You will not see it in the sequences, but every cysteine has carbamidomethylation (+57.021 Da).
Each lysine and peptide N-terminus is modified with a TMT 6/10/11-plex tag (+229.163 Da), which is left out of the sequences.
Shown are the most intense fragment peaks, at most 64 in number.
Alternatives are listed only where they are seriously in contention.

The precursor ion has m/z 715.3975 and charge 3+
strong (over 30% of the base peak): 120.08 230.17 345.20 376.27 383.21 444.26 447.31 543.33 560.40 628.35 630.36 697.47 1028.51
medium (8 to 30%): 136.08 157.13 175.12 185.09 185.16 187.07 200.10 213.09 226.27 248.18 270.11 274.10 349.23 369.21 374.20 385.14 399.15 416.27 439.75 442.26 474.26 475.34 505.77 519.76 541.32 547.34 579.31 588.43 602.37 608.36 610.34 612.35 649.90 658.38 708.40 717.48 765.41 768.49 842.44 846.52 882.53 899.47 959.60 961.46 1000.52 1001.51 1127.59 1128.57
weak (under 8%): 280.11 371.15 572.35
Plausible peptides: {"DPVSHICFIEEIVK": "99%"}
Mods: only the fixed ones | Error: -2.2 ppm | Backbone bonds with an ion: 12 of 13 | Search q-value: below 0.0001 | Protein match: Conserved oligomeric Golgi complex subunit 5 (COG5, Q9UP83) | Protein positions: 360-373 | Taxon: Homo sapiens | Residues whose order the peaks leave open: P2-V3
Marked peaks:
ion	m/z
y1	376.27
y2	475.34
y3	588.43
y4	717.48
y5	846.52
y6	959.60
b1	345.20
b3	541.32
b4	628.35
b5	765.41
b5²⁺	383.21
b6²⁺	439.75
b7²⁺	519.76
b4-H2O	610.34
b5-H2O²⁺	374.20
imm(F)	120.08
whole tag	230.17

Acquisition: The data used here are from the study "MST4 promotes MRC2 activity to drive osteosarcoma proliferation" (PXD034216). The biological source of the sample is Homo sapiens. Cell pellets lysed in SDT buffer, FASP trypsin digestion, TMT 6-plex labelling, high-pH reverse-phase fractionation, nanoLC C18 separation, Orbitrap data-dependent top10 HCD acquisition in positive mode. The sample: strain: SaOS-2; material: osteosarcoma cells; tmt mix: MST4 overexpression and empty vector control, three replicates each. Proteins were proteolysed with trypsin. Mass spectrometer Orbitrap Fusion, fragmentation HCD.